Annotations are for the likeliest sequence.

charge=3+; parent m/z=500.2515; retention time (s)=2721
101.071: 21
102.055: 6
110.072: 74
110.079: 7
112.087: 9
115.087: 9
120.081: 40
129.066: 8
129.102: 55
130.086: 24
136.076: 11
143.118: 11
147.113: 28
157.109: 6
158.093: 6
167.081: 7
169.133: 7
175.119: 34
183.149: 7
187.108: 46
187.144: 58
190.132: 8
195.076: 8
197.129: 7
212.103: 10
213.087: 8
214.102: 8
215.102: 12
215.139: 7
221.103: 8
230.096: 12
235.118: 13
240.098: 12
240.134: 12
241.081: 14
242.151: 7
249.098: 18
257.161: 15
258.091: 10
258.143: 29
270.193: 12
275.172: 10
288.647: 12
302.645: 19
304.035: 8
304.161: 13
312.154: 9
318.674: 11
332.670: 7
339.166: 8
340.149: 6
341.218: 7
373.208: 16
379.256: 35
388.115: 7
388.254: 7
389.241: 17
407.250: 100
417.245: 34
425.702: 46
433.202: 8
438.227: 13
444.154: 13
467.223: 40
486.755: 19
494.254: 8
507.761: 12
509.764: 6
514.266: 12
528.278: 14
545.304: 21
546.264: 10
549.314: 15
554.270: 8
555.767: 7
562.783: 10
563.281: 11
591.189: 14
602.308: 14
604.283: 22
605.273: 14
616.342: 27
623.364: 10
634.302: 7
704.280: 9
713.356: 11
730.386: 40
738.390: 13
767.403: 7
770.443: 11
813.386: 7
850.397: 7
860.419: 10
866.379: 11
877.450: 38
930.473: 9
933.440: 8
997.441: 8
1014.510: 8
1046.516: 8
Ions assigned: y1 +R 175.12, y2 +E 304.16, y3 +I 417.25, y4 +Q 545.30, y5 +A 616.34, y6 +N 730.39, y7 +F 877.45, y8 +H 1014.51, y8²⁺ 507.76, y1-H2O 157.11, y1-NH3 158.09, y4-NH3 528.28, y6-NH3 713.36, y7-NH3 860.42, y9-H2O²⁺ 562.78, y9-NH3²⁺ 563.28, b2-H2O 240.10, b2-NH3 241.08, b3-H2O 339.17, b3-NH3 340.15, b4-H2O 467.22, b5-H2O 604.28, b5-NH3 605.27, b5-H2O²⁺ 302.65, b7-NH3 866.38, b7-H2O²⁺ 433.20, a1 101.07, precursor-H2O³⁺ 494.25, imm. E 102.06, imm. H 110.07, imm. R-NH3 112.09, imm. F 120.08
Candidates, best first: {"QEVQHFNAQIER": "firm"}
Chemical formula: C64H99N21O21 | Calculated monoisotopic mass: 1497.7324 Da | Measured neutral mass: 1497.733 Da | Order not shown by the fragments: Q1-Q4
Another precursor seems to contribute: RLHPC(+57.02)ADM(+15.99)LLQK [z=3] - y1 147.11, b2 270.19, y2 275.17, y3 388.25, b3 407.25, b7 850.40, b8 997.44

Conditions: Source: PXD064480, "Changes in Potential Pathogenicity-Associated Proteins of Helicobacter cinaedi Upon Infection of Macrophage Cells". Sampled organism(s): Helicobacter cinaedi CCUG 18818 = ATCC BAA-847. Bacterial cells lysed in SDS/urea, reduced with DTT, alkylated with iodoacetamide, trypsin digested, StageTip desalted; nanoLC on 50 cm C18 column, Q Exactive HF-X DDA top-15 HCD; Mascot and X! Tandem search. Sample details: strain: ATCC BAA-847. Enzyme used for proteolysis: trypsin.